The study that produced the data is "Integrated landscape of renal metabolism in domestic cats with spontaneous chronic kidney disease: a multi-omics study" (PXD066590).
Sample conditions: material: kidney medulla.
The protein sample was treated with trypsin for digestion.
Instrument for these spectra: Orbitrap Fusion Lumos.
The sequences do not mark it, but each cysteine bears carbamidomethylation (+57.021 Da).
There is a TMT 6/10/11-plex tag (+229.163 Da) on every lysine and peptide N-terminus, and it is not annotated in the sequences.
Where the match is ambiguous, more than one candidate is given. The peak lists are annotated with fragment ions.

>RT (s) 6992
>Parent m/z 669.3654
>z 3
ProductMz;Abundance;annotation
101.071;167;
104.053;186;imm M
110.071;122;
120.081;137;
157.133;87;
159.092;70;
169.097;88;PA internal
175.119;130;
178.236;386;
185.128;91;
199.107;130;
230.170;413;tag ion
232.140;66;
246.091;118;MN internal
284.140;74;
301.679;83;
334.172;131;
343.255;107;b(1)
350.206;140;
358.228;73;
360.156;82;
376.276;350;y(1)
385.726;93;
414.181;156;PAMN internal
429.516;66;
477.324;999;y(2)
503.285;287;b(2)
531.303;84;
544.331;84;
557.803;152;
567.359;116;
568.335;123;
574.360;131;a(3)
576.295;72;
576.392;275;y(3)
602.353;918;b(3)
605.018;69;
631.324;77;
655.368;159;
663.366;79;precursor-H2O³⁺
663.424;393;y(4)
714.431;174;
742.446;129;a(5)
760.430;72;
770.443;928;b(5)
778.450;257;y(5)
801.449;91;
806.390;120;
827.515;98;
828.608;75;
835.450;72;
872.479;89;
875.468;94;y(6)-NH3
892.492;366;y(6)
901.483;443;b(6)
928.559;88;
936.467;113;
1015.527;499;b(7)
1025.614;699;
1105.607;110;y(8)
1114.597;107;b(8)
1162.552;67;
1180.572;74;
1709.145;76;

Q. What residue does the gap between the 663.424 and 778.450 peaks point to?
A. Between the peaks lies a gap of 115.026, matching aspartate (D), for which the residue mass is 115.027.

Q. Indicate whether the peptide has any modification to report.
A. No reportable modification.

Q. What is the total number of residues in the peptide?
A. It has 14 residues.

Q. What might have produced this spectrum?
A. LCVPAMNVNDSVTK [0.99]

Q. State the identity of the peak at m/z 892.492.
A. Assignment for m/z 892.492: y(6), i.e. the last 6 residues (NDSVTK), charge 1+.

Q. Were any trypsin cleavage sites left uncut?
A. None present.

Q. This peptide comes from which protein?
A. S-adenosyl-L-homocysteine hydrolase NAD binding domain-containing protein (AHCYL1, A0ABI7YAT9), residues 271 to 284 (shared; other genes: 1).

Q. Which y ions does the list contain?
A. y1, y2, y3, y4, y5, y6 and y8.